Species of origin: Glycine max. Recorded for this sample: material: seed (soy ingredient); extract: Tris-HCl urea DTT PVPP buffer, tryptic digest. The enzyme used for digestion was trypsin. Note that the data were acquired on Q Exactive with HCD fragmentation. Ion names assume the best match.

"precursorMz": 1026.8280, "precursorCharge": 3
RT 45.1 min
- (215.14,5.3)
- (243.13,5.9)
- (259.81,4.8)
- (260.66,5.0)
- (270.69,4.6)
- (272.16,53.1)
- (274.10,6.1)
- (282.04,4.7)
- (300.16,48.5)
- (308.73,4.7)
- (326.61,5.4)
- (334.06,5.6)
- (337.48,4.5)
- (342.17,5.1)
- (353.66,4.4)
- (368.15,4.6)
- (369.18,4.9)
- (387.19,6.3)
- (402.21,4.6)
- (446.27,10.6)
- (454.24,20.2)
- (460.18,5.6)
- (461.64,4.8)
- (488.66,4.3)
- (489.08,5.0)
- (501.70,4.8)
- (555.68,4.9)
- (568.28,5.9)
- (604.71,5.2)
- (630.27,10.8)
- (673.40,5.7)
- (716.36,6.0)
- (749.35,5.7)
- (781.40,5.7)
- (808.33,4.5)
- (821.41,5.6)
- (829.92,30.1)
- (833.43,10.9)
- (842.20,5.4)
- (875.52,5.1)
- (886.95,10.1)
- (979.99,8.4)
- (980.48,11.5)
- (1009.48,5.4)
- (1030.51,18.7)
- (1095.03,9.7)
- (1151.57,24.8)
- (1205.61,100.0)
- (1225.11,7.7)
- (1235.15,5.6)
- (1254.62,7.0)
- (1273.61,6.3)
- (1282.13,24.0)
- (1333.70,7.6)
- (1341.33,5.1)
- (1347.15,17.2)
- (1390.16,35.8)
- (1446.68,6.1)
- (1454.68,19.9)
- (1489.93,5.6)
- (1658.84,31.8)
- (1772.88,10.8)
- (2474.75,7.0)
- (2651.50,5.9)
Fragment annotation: y4 = 446.27, y7 = 673.40, y8 = 833.43, y11 = 1205.61, y12 = 1333.70, y14^2+ = 781.40, y15 = 1658.84, y15^2+ = 829.92, y16 = 1772.88, y16^2+ = 886.95, y17^2+ = 979.99, y18^2+ = 1030.51, y19^2+ = 1095.03, y20^2+ = 1151.57, y21^2+ = 1225.11, y23^2+ = 1282.13, y25^2+ = 1390.16, y26^2+ = 1454.68, b2 = 300.16, b3 = 387.19, b6 = 630.27, y15-NH3^2+ = 821.41, y23-NH3^2+ = 1273.61, b3-H2O = 369.18, a2 = 272.16, int(IE-CO) = 215.14, int(IE) = 243.13, int(SEG) = 274.10, int(PNNK) = 454.24, y17^2+ isotope = 980.48
Likeliest peptide: (cam)-IESEGGFIETWNPNNKPFQC(cam)AGVALSR 70%; alternatively IE(cam)SEGGFIETWNPNNKPFQC(cam)AGVALSR 10%; alternatively something unlisted 20%
Positional isomers that this scan does not fully resolve.
Neutral mass: 3077.462 Da